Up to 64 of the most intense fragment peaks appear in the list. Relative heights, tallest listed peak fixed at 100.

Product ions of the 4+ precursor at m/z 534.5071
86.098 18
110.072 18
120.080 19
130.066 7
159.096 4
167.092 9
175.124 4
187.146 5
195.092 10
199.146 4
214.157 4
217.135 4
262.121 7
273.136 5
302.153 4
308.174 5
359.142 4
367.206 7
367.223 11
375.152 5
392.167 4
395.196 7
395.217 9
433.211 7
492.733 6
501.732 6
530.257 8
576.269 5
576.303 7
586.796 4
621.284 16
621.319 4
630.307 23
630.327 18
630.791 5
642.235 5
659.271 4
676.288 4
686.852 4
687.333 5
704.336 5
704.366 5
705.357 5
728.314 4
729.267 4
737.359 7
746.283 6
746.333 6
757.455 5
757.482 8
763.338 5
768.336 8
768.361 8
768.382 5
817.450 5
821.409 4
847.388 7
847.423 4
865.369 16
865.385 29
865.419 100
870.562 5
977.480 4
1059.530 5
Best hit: FNNWGGSLSLGHPFGATGC(+57.02)R
Posterior probability: 0.99
Other contenders: none in contention
Modified residues: carbamidomethylation on C19; Intensity explained: 40%; Bond coverage: 12 of 19; Measured neutral mass: 2133.999 Da; Order not shown by the fragments: F1-N2, N3-G6, G15-T17, G18-C19
Peak assignments: 175.124 y1, 392.167 y3, 621.284 y6, 768.336 y7, 865.385 y8, 433.211 y8(2+), 501.732 y9(2+), 530.257 y10(2+), 586.796 y11(2+), 630.307 y12(2+), 686.852 y13(2+), 262.121 b2, 676.288 b6, 375.152 y3-NH3, 847.388 y8-H2O, 492.733 y9-H2O(2+), 359.142 b3-NH3, 659.271 b6-NH3, 746.283 b7-NH3, 302.153 int. PFG, 308.174 int. LGH, 86.098 immonium L/I, 110.072 immonium H, 120.080 immonium F, 159.096 immonium W

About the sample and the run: Source species: Homo sapiens. Digestion of the proteins employed trypsin. Recorded on TripleTOF 5600.